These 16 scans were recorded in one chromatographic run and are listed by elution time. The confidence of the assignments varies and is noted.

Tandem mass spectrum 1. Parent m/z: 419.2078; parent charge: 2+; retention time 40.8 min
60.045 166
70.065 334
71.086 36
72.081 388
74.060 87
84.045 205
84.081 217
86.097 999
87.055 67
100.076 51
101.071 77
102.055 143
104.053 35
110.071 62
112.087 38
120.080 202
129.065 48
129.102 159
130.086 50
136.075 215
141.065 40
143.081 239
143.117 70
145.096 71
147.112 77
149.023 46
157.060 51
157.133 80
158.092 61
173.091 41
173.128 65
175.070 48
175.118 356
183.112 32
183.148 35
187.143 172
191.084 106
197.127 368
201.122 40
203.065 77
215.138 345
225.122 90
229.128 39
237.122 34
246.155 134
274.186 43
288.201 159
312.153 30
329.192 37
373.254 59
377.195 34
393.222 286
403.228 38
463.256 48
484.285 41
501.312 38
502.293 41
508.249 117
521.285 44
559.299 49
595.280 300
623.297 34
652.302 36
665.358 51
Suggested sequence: ELSDFAR 0.80 / EISDFAR 0.15
Peak assignments for the leading candidate:
60.045 Imm-S
84.045 Imm-E-H2O
86.097 Imm-L/I
102.055 a1+
112.087 Imm-R-NH3
120.080 Imm-F
158.092 y1-NH3+
175.118 y1+
215.138 a2+
225.122 b2-H2O+
229.128 y2-NH3+
246.155 y2+
312.153 b3-H2O+
393.222 y3+
508.249 y4+
595.280 y5+

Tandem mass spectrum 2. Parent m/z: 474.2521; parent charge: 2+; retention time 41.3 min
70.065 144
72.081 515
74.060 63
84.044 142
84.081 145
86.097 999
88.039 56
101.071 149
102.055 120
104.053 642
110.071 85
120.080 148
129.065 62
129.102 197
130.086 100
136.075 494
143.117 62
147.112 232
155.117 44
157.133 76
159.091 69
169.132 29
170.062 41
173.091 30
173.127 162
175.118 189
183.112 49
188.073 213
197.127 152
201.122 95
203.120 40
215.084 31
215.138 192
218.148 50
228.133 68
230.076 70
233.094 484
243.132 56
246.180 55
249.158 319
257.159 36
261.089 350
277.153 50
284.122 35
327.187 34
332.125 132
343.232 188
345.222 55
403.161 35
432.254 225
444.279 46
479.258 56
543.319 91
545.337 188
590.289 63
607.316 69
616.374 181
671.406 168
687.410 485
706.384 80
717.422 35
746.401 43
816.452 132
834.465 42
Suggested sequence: MEAALSAVR 0.99
Residues whose order the peaks leave open: A7-V8
Peak assignments:
72.081 Imm-V
84.044 Imm-E-H2O
86.097 Imm-L/I
102.055 Imm-E
104.053 Imm-M
173.127 internal-LS-CO
175.118 y1+
183.112 internal-LS-H2O
201.122 internal-LS
233.094 a2+
257.159 y2-NH3+
261.089 b2+
332.125 b3+
345.222 y3+
403.161 b4+
432.254 y4+
545.337 y5+
616.374 y6+
687.410 y7+
816.452 y8+

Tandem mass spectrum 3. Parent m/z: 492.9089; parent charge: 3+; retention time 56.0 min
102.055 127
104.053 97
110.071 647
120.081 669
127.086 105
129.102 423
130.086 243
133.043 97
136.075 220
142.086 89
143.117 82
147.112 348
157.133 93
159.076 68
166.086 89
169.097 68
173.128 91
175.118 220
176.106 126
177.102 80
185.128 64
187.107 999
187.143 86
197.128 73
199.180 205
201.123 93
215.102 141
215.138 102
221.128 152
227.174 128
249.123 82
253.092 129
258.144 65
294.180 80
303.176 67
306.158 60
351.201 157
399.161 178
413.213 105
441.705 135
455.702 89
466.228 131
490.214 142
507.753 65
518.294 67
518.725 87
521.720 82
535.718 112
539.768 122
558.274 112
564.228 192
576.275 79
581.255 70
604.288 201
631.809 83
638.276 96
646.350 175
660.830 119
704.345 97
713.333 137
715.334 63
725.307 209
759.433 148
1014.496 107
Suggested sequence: DVFTSTIHYHEK 0.99
Residues whose order the peaks leave open: D1-V2, S5-I7, H10-E11
Peak assignments:
102.055 Imm-E
110.071 Imm-H
120.081 Imm-F
129.102 y1-H2O+
130.086 y1-NH3+
136.075 Imm-Y
147.112 y1+
187.107 a2+
187.143 internal-TI-CO
197.128 internal-TI-H2O
215.102 b2+
215.138 internal-TI
221.128 internal-FT-CO
249.123 internal-FT
258.144 y2-H2O+
413.213 y3+
507.753 y8++
558.274 y9++
576.275 y4+
631.809 y10++
713.333 y5+
1014.496 y8+

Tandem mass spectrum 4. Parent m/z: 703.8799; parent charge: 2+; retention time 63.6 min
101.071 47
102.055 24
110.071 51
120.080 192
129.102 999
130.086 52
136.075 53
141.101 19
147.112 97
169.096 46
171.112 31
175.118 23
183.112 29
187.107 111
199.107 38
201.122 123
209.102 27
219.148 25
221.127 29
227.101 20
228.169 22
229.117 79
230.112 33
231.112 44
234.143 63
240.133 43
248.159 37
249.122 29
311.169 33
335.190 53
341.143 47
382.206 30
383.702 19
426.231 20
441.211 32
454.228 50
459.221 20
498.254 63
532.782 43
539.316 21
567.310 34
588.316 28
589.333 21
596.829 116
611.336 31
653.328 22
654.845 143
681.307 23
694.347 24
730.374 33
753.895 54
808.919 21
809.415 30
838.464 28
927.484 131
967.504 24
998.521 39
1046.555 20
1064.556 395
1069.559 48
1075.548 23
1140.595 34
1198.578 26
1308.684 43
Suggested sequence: DVKPENLLYSTK 0.99
Residues whose order the peaks leave open: D1-V2, N6-L7
Peak assignments:
102.055 Imm-E
129.102 y1-H2O+
130.086 y1-NH3+
136.075 Imm-Y
147.112 y1+
187.107 a2+
248.159 y2+
335.190 y3+
341.143 internal-PEN
454.228 internal-PENL
498.254 y4+
532.782 y9++
567.310 internal-PENLL
588.316 y10-NH3++
596.829 y10++
611.336 y5+
730.374 internal-PENLLY
838.464 y7+
967.504 y8+
1046.555 y9-H2O+
1064.556 y9+

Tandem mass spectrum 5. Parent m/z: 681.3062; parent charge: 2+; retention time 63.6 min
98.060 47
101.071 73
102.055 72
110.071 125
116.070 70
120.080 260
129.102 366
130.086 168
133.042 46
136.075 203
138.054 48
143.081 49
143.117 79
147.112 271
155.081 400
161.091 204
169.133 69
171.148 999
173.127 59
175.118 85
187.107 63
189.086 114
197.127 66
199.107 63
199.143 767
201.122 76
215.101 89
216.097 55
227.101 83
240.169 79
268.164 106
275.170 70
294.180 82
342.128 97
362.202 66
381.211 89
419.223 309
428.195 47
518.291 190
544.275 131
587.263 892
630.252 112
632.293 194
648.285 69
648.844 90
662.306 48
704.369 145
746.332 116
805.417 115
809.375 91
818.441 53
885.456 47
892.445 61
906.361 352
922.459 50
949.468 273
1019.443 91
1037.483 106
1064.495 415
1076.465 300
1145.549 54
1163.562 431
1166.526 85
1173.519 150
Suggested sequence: TSPGIC(cam)SDYSFK 0.99
Residues whose order the peaks leave open: T1-S2, S7-D8
Peak assignments:
120.080 Imm-F
129.102 y1-H2O+
130.086 y1-NH3+
133.042 Imm-C(cam)
136.075 Imm-Y
147.112 y1+
161.091 a2+
189.086 b2+
268.164 internal-PGI
294.180 y2+
381.211 y3+
428.195 internal-PGIC(cam)
544.275 y4+
587.263 y10++
630.252 internal-PGIC(cam)SD
746.332 y6+
906.361 y7+
1019.443 y8+
1076.465 y9+
1173.519 y10+
Likely interfering peptide: VVVDGSTWVGSGAK, charge 2, m/z 681.36; its peaks: b2+ 199.143, y3+ 275.170, y4+ 362.202, y5+ 419.223, y6+ 518.291, y7+ 704.369, y8+ 805.417, y9+ 892.445, y10+ 949.468, y11+ 1064.495, y12+ 1163.562

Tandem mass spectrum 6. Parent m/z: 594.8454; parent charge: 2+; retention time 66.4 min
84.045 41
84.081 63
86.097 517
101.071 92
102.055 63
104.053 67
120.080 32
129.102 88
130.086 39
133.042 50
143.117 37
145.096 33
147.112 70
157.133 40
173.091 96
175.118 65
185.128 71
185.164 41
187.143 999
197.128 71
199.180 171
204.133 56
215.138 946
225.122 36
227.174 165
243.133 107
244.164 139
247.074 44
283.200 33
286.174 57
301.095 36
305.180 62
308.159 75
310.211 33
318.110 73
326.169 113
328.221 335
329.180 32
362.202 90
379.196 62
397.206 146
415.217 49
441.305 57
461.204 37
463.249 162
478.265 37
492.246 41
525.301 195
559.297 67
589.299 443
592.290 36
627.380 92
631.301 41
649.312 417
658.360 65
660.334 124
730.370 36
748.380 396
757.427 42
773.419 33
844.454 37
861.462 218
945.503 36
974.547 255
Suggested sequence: TILLVGETGTGK 0.99
Residues whose order the peaks leave open: T1-I2
Peak assignments:
84.045 Imm-E-H2O
84.081 Imm-K-NH3
86.097 Imm-L/I
102.055 Imm-E
129.102 y1-H2O+
130.086 y1-NH3+
147.112 y1+
187.143 a2+
197.128 b2-H2O+
199.180 internal-IL-CO
204.133 y2+
215.138 b2+
227.174 internal-IL
305.180 y3+
310.211 b3-H2O+
328.221 b3+
362.202 y4+
441.305 b4+
463.249 y5+
592.290 y6+
631.301 y7-H2O+
649.312 y7+
730.370 y8-H2O+
748.380 y8+
861.462 y9+
974.547 y10+

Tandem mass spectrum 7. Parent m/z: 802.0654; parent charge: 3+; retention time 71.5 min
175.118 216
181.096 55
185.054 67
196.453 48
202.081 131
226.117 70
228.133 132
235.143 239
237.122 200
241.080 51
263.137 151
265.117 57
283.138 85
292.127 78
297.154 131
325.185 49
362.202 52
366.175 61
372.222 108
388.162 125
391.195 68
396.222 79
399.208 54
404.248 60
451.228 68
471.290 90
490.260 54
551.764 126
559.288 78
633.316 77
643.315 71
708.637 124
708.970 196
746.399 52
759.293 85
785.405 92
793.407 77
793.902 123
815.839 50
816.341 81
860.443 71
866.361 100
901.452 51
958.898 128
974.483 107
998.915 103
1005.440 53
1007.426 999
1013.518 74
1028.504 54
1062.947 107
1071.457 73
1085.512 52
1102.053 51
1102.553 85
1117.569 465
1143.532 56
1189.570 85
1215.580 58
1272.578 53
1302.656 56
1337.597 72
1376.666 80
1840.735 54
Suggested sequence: SNPSHLTHLDLSQNNLNDSAVK 0.85
Residues whose order the peaks leave open: S1-N2, P3-D10, S12-Q13, N17-D18, S19-K22
Peak assignments:
185.054 b2-NH3+
202.081 b2+
404.248 y4+
551.764 b10++
633.316 y6+
746.399 y7+
860.443 y8+
974.483 y9+
1102.053 y20++
1102.553 y20++ iso1
1189.570 y11+

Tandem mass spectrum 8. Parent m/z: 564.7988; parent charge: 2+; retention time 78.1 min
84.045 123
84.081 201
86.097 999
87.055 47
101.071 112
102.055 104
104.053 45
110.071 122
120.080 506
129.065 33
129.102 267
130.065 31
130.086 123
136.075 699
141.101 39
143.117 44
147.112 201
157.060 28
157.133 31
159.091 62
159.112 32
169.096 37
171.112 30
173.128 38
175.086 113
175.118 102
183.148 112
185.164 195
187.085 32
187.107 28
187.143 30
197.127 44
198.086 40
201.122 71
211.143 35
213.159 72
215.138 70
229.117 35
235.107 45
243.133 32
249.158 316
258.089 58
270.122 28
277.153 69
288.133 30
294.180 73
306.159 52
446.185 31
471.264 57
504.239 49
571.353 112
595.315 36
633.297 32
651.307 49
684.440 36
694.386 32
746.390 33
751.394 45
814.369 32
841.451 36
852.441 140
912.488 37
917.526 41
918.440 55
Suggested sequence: YLTSEQLFK 0.99
Residues whose order the peaks leave open: Y1-L2, S4-L7
Peak assignments:
84.045 Imm-E-H2O
84.081 Imm-K-NH3
86.097 Imm-L/I
101.071 Imm-Q
102.055 Imm-E
120.080 Imm-F
129.102 y1-H2O+
130.086 y1-NH3+
136.075 Imm-Y
147.112 y1+
187.143 internal-LT-CO
197.127 internal-LT-H2O
215.138 internal-LT
249.158 a2+
277.153 b2+
294.180 y2+
446.185 internal-TSEQ
751.394 y6+
852.441 y7+

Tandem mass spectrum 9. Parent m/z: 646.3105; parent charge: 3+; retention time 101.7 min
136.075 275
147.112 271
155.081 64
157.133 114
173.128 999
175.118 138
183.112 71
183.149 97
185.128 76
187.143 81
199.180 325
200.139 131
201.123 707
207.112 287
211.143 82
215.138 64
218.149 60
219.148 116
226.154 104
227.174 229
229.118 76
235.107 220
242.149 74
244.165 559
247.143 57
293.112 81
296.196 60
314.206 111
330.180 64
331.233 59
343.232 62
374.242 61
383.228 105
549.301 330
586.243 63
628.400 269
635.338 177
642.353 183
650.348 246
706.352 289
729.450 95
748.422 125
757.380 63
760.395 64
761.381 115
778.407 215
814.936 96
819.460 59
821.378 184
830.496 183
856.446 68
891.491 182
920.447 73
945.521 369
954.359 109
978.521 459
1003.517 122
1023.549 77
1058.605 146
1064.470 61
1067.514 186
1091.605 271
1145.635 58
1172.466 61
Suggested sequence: QGEDM(ox)HTVGFAIYEVPK 0.90
Residues whose order the peaks leave open: Q1-V8, G9-F10, Y13-E14
Peak assignments:
136.075 Imm-Y
147.112 y1+
226.154 y2-H2O+
244.165 y2+
343.232 y3+
586.243 b11-H2O++
635.338 y5+
748.422 y6+
819.460 y7+
954.359 b9-NH3+
1023.549 y9+
1172.466 b11-NH3+

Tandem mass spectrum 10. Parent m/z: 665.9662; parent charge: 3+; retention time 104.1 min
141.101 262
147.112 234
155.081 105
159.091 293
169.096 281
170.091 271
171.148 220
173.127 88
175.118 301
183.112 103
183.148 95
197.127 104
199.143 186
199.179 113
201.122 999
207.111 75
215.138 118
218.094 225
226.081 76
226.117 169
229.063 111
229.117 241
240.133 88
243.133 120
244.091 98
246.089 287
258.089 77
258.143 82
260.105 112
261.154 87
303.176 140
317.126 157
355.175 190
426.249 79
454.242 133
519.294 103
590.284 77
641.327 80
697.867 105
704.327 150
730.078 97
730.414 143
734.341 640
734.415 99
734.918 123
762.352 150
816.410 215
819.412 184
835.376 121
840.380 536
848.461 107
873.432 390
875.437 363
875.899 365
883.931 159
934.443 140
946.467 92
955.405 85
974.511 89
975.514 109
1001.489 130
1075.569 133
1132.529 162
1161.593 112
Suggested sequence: NMAPDLRQDFNMMEQR 0.90
Residues whose order the peaks leave open: N1-M2, P4-D5, L6-D9, F10-E14
Peak assignments:
175.118 y1+
218.094 a2+
229.063 b2-NH3+
246.089 b2+
303.176 y2+
317.126 b3+
734.341 y11++
840.380 y13++
875.899 y14++
955.405 y7+

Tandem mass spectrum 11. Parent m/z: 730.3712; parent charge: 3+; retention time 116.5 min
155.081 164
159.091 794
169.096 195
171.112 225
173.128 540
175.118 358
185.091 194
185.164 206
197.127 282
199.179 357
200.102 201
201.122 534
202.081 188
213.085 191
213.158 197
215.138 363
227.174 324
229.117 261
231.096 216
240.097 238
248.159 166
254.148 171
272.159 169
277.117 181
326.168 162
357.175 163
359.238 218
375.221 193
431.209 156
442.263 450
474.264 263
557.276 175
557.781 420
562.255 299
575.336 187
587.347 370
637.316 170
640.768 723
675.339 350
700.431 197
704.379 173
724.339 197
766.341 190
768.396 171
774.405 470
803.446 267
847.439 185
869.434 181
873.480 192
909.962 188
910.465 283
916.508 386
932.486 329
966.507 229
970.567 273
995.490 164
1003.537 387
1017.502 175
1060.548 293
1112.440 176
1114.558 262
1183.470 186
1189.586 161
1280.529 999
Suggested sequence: SGGLSPSSLSANQSSEILDIAR 0.90
Residues whose order the peaks leave open: S1-G3, L4-Q13, S15-E16, I20-A21
Peak assignments:
175.118 y1+
202.081 b3+
359.238 y3+
474.264 y4+
557.781 y10-NH3++
587.347 y5+
700.431 y6+
916.508 y8+
1003.537 y9+
1114.558 y10-NH3+
Likely interfering peptide: GLTEQEVESILDK, charge 2, m/z 730.88; its peaks: b2+ 171.112, b3+ 272.159, y3+ 375.221, y5+ 575.336, y6+ 704.379, y7+ 803.446, y8+ 932.486, y9+ 1060.548, y10+ 1189.586

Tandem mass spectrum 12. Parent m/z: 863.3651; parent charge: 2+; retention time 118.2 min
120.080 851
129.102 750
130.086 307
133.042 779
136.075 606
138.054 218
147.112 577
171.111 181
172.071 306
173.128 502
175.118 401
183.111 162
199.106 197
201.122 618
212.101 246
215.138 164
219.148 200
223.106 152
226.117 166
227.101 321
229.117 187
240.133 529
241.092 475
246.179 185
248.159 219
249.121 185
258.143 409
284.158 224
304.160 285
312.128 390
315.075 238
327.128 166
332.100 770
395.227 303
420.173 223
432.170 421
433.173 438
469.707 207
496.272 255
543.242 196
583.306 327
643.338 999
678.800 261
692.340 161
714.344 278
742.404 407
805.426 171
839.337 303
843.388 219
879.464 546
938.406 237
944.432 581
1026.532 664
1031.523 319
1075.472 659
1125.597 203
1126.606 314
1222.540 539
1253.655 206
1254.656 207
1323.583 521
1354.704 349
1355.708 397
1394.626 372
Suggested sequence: NGC(cam)ATFMTEMSTFTK 0.99
Residues whose order the peaks leave open: N1-G2
Peak assignments:
120.080 Imm-F
129.102 y1-H2O+
130.086 y1-NH3+
133.042 Imm-C(cam)
147.112 y1+
172.071 b2+
248.159 y2+
315.075 b3-NH3+
332.100 b3+
395.227 y3+
496.272 y4+
583.306 y5+
714.344 y6+
843.388 y7+
944.432 y8+
1075.472 y9+
1222.540 y10+
1323.583 y11+
1394.626 y12+
Likely interfering peptide: ASVITQVFHVPLEER, charge 2, m/z 862.97; its peaks: y1+ 175.118, b3+ 258.143, y2+ 304.160, y5+ 643.338, y6+ 742.404, y7+ 879.464, y8+ 1026.532, y9+ 1125.597, y10+ 1253.655, y11+ 1354.704

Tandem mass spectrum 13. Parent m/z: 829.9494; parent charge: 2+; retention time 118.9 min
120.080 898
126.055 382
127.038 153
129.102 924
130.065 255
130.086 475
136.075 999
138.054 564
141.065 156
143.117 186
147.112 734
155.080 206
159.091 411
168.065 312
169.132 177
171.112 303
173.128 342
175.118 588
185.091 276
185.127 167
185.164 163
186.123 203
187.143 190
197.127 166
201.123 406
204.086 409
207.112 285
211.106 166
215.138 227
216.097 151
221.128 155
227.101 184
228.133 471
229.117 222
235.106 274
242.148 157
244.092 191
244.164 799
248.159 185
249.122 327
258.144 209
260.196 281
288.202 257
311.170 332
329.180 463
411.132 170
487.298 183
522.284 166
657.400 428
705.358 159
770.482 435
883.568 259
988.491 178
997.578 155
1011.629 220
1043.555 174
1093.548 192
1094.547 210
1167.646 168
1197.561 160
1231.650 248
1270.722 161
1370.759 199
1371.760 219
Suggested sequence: LNTVSM(ox)WVQLQVPK 0.90
Residues whose order the peaks leave open: L1-N2, S5-M6, W7-V12
Peak assignments:
129.102 y1-H2O+
130.086 y1-NH3+
147.112 y1+
159.091 Imm-W
211.106 b2-NH3+
228.133 b2+
244.164 y2+
311.170 b3-H2O+
329.180 b3+
997.578 y8+
1167.646 y10-CH4SO+
1231.650 y10+

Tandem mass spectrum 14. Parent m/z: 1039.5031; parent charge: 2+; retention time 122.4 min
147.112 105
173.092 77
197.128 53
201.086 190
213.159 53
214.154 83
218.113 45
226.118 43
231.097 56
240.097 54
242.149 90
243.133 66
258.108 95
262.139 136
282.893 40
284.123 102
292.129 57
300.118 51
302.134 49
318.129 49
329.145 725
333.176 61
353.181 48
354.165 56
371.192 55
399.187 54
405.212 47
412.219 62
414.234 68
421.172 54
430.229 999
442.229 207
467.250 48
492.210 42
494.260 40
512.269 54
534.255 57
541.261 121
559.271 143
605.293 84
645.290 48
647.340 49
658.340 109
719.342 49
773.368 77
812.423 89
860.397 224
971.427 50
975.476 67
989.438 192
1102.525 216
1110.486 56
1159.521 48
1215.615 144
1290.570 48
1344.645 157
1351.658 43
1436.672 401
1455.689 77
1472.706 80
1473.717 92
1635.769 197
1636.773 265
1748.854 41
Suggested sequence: AEQIYQELLESDLDPADK isolated at M+1 0.90
Residues whose order the peaks leave open: A1-E2, L13-D14
Peak assignments:
147.112 y1+
173.092 a2+
201.086 b2+
214.154 internal-QI-CO
240.097 internal-EQ-H2O
242.149 internal-QI
243.133 internal-EL
258.108 internal-EQ
262.139 y2+
284.123 internal-DPA
292.129 internal-YQ
329.145 b3+
333.176 y3+
353.181 internal-EQI-H2O
371.192 internal-EQI
405.212 internal-QIY
412.219 y4-H2O+
414.234 a4+
421.172 internal-YQE
430.229 y4+
442.229 b4+
534.255 internal-EQIY
605.293 b5+
658.340 y6+
773.368 y7+
860.397 y8+
971.427 y9-H2O+
975.476 b8+
989.438 y9+
1102.525 y10+
1215.615 y11+
1344.645 y12+
1455.689 y13-NH3+
1472.706 y13+
1473.717 y13+ iso1
1635.769 y14+
1636.773 y14+ iso1
1748.854 y15+

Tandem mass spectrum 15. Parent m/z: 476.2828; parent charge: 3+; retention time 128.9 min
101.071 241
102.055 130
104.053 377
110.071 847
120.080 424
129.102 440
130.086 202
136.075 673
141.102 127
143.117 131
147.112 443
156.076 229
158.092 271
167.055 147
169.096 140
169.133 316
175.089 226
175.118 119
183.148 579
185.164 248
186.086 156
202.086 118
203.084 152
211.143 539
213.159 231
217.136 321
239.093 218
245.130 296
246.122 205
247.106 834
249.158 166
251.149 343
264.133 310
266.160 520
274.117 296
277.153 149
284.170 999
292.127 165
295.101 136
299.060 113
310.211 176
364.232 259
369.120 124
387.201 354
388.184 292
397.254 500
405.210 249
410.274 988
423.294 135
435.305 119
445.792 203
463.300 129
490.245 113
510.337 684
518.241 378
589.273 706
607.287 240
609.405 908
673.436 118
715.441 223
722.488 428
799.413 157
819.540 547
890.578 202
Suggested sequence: QYLMAPLVLLHK isolated at M+1 0.90
Residues whose order the peaks leave open: Q1-Y2
Peak assignments:
101.071 a1+
104.053 Imm-M
110.071 Imm-H
129.102 y1-H2O+
130.086 y1-NH3+
136.075 Imm-Y
141.102 internal-AP-CO
147.112 y1+
169.096 internal-AP
175.089 internal-MA-CO
183.148 internal-PL-CO
185.164 internal-LV-CO
203.084 internal-MA
211.143 internal-PL
213.159 internal-LV
217.136 internal-LM-CO
245.130 internal-LM
249.158 internal-YL-CO
251.149 internal-LH
264.133 a2+
266.160 y2-H2O+
274.117 b2-H2O+
277.153 internal-YL
284.170 y2+
292.127 b2+
310.211 internal-PLV
364.232 internal-LLH
387.201 b3-H2O+
388.184 b3-NH3+
397.254 y3+
405.210 b3+
410.274 y7++
423.294 internal-PLVL
445.792 y8++
463.300 internal-VLLH
510.337 y4+
518.241 b4-H2O+
589.273 b5-H2O+
607.287 b5+
609.405 y5+
673.436 internal-PLVLLH
722.488 y6+
799.413 b7-H2O+
819.540 y7+
890.578 y8+

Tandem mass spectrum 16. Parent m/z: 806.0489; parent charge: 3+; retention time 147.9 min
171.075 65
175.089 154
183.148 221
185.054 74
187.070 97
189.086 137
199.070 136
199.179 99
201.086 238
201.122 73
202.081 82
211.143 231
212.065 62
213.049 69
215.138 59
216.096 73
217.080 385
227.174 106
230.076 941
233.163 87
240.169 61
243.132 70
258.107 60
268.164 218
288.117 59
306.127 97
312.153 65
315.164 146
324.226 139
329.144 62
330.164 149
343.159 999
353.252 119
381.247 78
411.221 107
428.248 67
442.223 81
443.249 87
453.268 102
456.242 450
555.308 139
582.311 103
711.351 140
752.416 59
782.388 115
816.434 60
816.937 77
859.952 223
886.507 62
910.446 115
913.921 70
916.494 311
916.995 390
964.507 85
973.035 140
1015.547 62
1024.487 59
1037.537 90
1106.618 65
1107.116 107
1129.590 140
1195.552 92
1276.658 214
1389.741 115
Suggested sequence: DNLIVPILEEEAQNTSSAGESEA 0.60
Peak assignments:
201.086 y2-H2O+
202.081 a2+
212.065 b2-H2O+
213.049 b2-NH3+
216.096 internal-SAG
230.076 b2+
258.107 internal-AGE
288.117 y3-H2O+
306.127 y3+
315.164 a3+
324.226 internal-PIL
329.144 internal-EAQ
343.159 b3+
428.248 a4+
453.268 internal-PILE
456.242 b4+
555.308 b5+
582.311 internal-PILEE
711.351 internal-PILEEE
Likely interfering peptide: AMGPLILSELLFNENIRDQIK, charge 3, m/z 805.44; its peaks: y7+ 886.507, y8+ 1015.547, y9+ 1129.590, y10+ 1276.658, y11+ 1389.741

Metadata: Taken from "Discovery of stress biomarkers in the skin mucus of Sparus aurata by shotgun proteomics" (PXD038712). The sample under study is from Sparus aurata. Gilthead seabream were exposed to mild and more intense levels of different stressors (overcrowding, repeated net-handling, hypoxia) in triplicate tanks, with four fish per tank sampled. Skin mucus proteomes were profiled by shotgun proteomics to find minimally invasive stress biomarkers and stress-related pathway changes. The proteins underwent trypsin digestion. The instrument was Q Exactive.